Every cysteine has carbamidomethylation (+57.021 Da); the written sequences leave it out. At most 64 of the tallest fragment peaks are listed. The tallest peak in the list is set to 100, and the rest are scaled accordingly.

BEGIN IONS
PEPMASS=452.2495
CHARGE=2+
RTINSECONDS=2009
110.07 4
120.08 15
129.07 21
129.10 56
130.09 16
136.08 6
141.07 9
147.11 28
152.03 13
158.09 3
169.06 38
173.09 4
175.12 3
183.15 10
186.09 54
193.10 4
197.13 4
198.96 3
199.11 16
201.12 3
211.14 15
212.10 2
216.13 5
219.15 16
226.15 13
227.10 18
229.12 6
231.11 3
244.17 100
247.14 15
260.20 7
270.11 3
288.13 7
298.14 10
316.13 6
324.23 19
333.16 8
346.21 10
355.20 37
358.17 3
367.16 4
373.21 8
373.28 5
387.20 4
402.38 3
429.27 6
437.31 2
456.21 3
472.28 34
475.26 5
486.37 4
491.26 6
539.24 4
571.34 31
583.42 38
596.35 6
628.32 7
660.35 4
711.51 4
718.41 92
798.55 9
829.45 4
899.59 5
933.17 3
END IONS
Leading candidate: GQFVVEPK [confident, 99%]
Elemental formula: C42H66N10O12
Monoisotopic mass: 902.4862 Da
Error: -1.9 ppm
Explained intensity: 66%
Bonds covered: 6 of 7
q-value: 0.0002
Taxon: Schistosoma mansoni
Order not fixed by the main ion series: G1-Q2
Matched peaks: 120.08 F immonium; 129.10 y(1)-H2O; 130.09 y(1)-NH3; 147.11 y(1); 158.09 a(2); 169.06 b(2)-NH3; 186.09 b(2); 201.12 int. VE-CO; 219.15 int. FV-CO; 226.15 y(2)-H2O; 229.12 int. VE; 244.17 y(2); 247.14 int. FV; 316.13 b(3)-NH3; 333.16 b(3); 346.21 int. FVV; 355.20 y(3)-H2O; 373.21 y(3); 472.28 y(4); 475.26 int. FVVE; 571.34 y(5); 718.41 y(6); 829.45 y(7)-NH3
Probably co-isolated: PEASATSKPLLLK (3+, m/z 452.27): 227.10 b(2); 260.20 y(2); 298.14 b(3); 373.28 y(3); 456.21 b(5); 486.37 y(4); 583.42 y(5); 711.51 y(6); 798.55 y(7); 899.59 y(8)

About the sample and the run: Taxonomy: Schistosoma mansoni. Dissected worm fragments were sonicated, denatured with RapiGest, reduced, alkylated and trypsin-digested; 700 ng of peptides per run were separated over a 90 min gradient on a Q Exactive HF in positive mode with Top16 DDA. Sample details: material: esophageal fragment of adult worm; time: adult, 45 days after mouse infection. Enzymatic digestion was performed using trypsin. Acquired on Q Exactive HF.